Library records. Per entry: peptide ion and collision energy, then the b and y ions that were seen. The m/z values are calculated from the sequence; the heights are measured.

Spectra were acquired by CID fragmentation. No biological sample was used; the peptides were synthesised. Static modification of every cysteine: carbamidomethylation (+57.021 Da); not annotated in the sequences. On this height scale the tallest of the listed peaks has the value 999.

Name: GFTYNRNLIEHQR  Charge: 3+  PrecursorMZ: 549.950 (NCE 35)
175.119	8	y1
205.097	39	b2
220.622	39	y3(2+)
285.143	23	y4(2+)
303.178	47	y2
306.145	50	b3
341.685	35	y5(2+)
370.180	1	b6(2+)
398.227	15	y6(2+)
427.201	12	b7(2+)
440.236	148	y3
455.249	12	y7(2+)
483.743	117	b8(2+)
533.299	31	y8(2+)
540.285	71	b9(2+)
569.279	439	y4
583.251	3	b5
590.321	81	y9(2+)
604.807	19	b10(2+)
671.852	436	y10(2+)
673.336	67	b11(2+)
682.363	173	y5
722.376	999	y11(2+)
737.365	38	b12(2+)
739.352	17	b6
795.447	19	y6
853.395	34	b7
909.490	7	y7
966.479	92	b8
1079.563	23	b9
1208.606	12	b10

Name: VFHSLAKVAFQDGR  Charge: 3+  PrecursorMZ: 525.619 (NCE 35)
174.087	1	y3(2+)
175.119	23	y1
232.140	436	y2
236.121	1	b4(2+)
238.117	4	y4(2+)
247.144	69	b2
311.651	88	y5(2+)
328.182	5	b6(2+)
347.167	110	y3
347.169	110	y6(2+)
384.203	328	b3
392.229	96	b7(2+)
396.704	121	y7(2+)
441.763	287	b8(2+)
460.751	102	y8(2+)
471.235	101	b4
475.226	225	y4
477.282	167	b9(2+)
496.270	284	y9(2+)
550.816	63	b10(2+)
552.812	169	y10(2+)
584.319	93	b5
596.328	737	y11(2+)
614.846	71	b11(2+)
622.294	470	y5
655.356	293	b6
664.857	999	y12(2+)
672.359	699	b12(2+)
693.331	512	y6
700.870	34	b13(2+)
738.391	72	y13(2+)
783.451	101	b7
792.400	160	y7
882.520	30	b8
920.495	9	y8
953.557	35	b9
991.532	12	y9
1100.625	10	b10
1104.616	9	y10
1191.648	2	y11

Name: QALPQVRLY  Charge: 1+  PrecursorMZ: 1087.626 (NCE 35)
313.187	10	b3
410.240	27	b4
451.266	45	y3
538.298	14	b5
550.335	52	y4
637.367	42	b6
678.393	20	y5
775.446	460	y6
793.468	478	b7
888.530	401	y7
906.552	999	b8
959.567	61	y8

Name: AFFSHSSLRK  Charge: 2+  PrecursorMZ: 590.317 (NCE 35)
219.113	148	b2
303.214	62	y2
339.156	4	b6(2+)
364.214	170	y6(2+)
366.181	97	b3
407.730	276	y7(2+)
416.298	56	y3
439.214	6	b8(2+)
453.213	63	b4
481.264	999	y8(2+)
503.330	266	y4
517.264	729	b9(2+)
554.799	346	y9(2+)
677.304	142	b6
727.421	512	y6
764.336	31	b7
814.453	478	y7
877.420	50	b8
961.521	235	y8
1033.521	82	b9
1108.590	5	y9

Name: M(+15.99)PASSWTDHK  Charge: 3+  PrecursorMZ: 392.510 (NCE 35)
142.589	39	y2(2+)
147.113	57	y1
200.103	62	y3(2+)
245.095	62	b2
250.627	173	y4(2+)
284.172	182	y2
316.133	62	b3
343.666	251	y5(2+)
387.182	14	y6(2+)
399.199	116	y3
403.165	33	b4
430.698	137	y7(2+)
466.217	266	y8(2+)
490.197	251	b5
500.246	478	y4
514.743	860	y9(2+)
515.208	999	b9(2+)
676.276	32	b6
686.326	47	y5
773.358	15	y6
777.324	1	b7
860.390	27	y7
892.351	10	b8
931.427	2	y8